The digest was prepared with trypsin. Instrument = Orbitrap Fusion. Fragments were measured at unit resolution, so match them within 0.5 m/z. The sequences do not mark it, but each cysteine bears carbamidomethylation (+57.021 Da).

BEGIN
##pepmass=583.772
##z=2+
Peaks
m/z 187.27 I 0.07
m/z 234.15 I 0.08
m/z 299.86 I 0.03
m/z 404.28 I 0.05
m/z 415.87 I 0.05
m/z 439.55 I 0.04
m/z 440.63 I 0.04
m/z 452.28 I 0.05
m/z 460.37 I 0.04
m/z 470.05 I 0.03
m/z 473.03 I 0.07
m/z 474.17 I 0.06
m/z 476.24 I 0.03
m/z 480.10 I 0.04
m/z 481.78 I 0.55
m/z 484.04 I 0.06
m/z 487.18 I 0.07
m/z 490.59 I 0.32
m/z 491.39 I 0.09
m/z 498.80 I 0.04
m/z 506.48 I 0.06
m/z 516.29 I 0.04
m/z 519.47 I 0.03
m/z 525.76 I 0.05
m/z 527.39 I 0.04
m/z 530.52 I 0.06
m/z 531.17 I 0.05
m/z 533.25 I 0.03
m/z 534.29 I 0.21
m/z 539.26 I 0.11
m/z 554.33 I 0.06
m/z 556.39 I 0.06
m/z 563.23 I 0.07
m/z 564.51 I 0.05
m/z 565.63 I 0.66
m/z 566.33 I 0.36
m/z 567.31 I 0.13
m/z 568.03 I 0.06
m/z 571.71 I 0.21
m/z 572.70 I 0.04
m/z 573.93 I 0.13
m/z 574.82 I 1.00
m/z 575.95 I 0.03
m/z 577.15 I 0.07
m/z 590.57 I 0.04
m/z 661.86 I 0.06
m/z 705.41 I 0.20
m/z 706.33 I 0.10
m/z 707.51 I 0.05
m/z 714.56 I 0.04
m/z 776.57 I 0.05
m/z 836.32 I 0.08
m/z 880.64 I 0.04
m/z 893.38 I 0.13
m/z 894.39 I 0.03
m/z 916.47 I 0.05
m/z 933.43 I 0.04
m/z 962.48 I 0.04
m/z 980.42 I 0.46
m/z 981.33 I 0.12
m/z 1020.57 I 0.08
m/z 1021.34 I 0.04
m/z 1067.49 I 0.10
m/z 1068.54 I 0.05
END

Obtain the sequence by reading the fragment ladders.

Precursor record: m/z 583.772 | charge 2+ | neutral mass 1165.529 Da.

Starting from water plus a proton (19.018), the y series reads from the C-terminus:
y2 234.15: +215.13 = a gap (could be K/Q + S, or N + T, in either order)
y4 404.28: +170.13 = a gap (could be A + V, or G + L/I, in either order)
y5 533.25: +128.97 = E
y7 705.41: +172.16 = a gap (could be A + T, or D + G, in either order)
y8 836.32: +130.91 = M
y9 893.38: +57.06 = G
y10 980.42: +87.04 = S
y11 1067.49: +87.07 = S
Gap from the last y ion to MH+: 99.05 = V

With a proton (1.007) as the starting point, the b ladder from the N-terminus reads:
b? 187.27: +186.26 = a gap (could be W, or A + D, or E + G, or S + V, in either order)
b? 577.15: +389.88 = an open gap
b? 933.43: +356.28 = an open gap
b? 1020.57: +87.14 = S
From the last b ion up to MH+ less water: 127.96 = K/Q

Between the cleavages of b 577.15 and y 705.41, by the precursor mass: 115.02 = D
Between the cleavages of b 577.15 and y 533.25, by the precursor mass: 57.14 = G

From these steps alone: VSSGMDGE{170.13}S(K/Q).

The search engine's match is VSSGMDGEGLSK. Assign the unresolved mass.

The gap of 170.13 is GL, calculated 170.106.
Whole peptide: calculated 1165.529 Da, measured 1165.529.

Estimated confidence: confident
Ions assigned: 234.15: y2 | 404.28: y4 | 533.25: y5 | 705.41: y7 | 836.32: y8 | 893.38: y9 | 980.42: y10 | 490.59: y10²⁺ | 1067.49: y11 | 534.29: y11²⁺ | 187.27: b2 | 577.15: b6 | 933.43: b10 | 1020.57: b11 | 516.29: y5-NH3 | 962.48: y10-H2O | 481.78: y10-H2O²⁺ | 574.82: p-H2O²⁺ | 706.33: y7 13C | 894.39: y9 13C | 981.33: y10 13C | 1068.54: y11 13C